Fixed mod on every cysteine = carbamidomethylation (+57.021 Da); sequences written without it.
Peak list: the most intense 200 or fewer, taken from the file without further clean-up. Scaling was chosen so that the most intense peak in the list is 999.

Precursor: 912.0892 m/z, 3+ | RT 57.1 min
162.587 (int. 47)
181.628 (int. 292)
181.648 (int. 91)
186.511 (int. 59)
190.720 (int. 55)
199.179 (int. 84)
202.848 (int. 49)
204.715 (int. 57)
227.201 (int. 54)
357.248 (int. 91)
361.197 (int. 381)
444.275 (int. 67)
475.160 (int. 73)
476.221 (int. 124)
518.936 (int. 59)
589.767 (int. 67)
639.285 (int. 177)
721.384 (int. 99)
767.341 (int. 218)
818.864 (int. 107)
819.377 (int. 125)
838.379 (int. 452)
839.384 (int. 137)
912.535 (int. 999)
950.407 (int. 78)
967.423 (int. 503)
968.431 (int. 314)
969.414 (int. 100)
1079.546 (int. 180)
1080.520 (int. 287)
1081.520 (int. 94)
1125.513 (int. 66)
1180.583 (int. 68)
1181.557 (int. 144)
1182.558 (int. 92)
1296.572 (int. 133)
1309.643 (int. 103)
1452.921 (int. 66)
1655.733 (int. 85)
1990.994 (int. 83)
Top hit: LLLEHDPNFTEEDTLEAQYDWR, confident
Mods: none; Formula: C122H176N30O42; Calculated monoisotopic mass: 2733.2558 Da; Precursor error: -3.7 ppm; Explained intensity: 63%; Cleavages seen: 13 of 21; Protein match: Actin-related protein 5 (ARP5, P53946); Residues: 566-587; Protein's organism: Saccharomyces cerevisiae; Measured neutral mass: 2733.246 Da; Order not shown by the fragments: L1-D6, P7-F9, W21-R22
Assignments:
| m/z | ion |
|---|---|
| 967.423 | y7 |
| 838.379 | y6 |
| 361.197 | y2 |
| 968.431 | y7 iso1 |
| 1080.520 | y8 |
| 767.341 | y5 |
| 1079.546 | b9 |
| 639.285 | y4 |
| 1181.557 | y9 |
| 839.384 | y6 iso1 |
| 1296.572 | y10 |
| 819.377 | b14-NH3++ |
| 476.221 | y3 |
| 818.864 | b14-H2O++ |
| 1309.643 | b11 |
| 721.384 | b6 |
| 1081.520 | y8 iso1 |
| 1182.558 | y9 iso1 |
| 1655.733 | y13 |
| 199.179 | a2 |
| 950.407 | y7-NH3 |
| 1180.583 | b10 |

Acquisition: This one is from Saccharomyces cerevisiae. Sample details: strain: BY4741; material: isolated vacuoles; genotype: vps35 deletion; time: stationary phase. The proteins were cleaved with trypsin. Fragmentation by HCD; spectra measured on Orbitrap Eclipse.